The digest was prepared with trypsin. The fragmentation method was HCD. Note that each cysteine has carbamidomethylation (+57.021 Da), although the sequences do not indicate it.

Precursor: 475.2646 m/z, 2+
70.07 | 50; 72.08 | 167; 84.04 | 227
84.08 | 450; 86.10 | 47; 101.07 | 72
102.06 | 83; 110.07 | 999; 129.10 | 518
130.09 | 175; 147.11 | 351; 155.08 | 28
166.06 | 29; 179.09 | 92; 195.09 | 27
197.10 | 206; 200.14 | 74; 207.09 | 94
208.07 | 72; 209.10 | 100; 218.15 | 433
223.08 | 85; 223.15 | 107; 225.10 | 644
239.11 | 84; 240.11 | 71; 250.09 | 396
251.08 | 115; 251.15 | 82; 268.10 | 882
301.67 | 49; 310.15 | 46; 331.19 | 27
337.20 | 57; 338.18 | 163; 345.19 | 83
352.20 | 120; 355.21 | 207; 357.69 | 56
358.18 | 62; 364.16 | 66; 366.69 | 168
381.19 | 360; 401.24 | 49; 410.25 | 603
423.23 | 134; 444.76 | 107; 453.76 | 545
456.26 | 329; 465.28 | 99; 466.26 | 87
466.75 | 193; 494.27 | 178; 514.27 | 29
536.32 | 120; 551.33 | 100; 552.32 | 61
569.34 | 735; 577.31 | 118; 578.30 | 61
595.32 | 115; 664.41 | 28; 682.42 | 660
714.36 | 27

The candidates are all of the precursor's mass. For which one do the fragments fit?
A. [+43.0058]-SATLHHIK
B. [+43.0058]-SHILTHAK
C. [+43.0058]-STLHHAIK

Select B ([+43.0058]-SHILTHAK).

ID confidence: firm, 99%
Labelled peaks: 147.11 [y1]; 218.15 [y2]; 355.21 [y3]; 456.26 [y4]; 569.34 [y5]; 682.42 [y6]; 410.25 [y7++]; 268.10 [b2]; 381.19 [b3]; 494.27 [b4]; 595.32 [b5]; 366.69 [b6++]; 129.10 [y1-H2O]; 130.09 [y1-NH3]; 200.14 [y2-H2O]; 337.20 [y3-H2O]; 338.18 [y3-NH3]; 551.33 [y5-H2O]; 664.41 [y6-H2O]; 401.24 [y7-H2O++]; 250.09 [b2-H2O]; 577.31 [b5-H2O]; 714.36 [b6-H2O]; 357.69 [b6-H2O++]; 240.11 [a2]; 466.26 [parent-H2O++]; 466.75 [parent-NH3++]; 209.10 [internal-HA]; 223.15 [internal-HI-CO]; 239.11 [internal-TH]; 251.15 [internal-HI]; 310.15 [internal-THA]; 352.20 [internal-LTH]; 423.23 [internal-LTHA]; 84.08 [immonium K-NH3]; 86.10 [immonium L/I]; 110.07 [immonium H]